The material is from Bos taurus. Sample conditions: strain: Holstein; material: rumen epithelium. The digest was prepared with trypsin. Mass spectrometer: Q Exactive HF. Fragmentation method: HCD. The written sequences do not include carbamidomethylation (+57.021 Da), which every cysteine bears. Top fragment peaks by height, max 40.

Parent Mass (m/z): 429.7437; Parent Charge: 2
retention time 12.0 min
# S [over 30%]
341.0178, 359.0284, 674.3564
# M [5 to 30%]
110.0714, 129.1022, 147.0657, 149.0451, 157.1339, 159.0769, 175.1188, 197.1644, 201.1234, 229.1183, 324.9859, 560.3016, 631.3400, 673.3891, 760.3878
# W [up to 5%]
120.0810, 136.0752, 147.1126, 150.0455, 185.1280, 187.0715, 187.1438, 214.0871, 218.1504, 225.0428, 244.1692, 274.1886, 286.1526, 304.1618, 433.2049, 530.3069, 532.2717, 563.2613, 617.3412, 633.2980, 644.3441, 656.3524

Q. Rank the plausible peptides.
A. ALGSNIQR
Match probability: 98%
Other contenders: none

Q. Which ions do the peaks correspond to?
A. 674.36 -> y6; 157.13 -> a2; 175.12 -> y1; 185.13 -> b2; 617.34 -> y5; 286.15 -> y2-NH3; 530.31 -> y4; 656.35 -> y6-H2O

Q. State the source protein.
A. Methanethiol oxidase (SELENBP1, Q2KJ32), residues 269 to 276.

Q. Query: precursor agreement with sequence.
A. From the calculated m/z, 429.7432, an error of +1.1 ppm follows.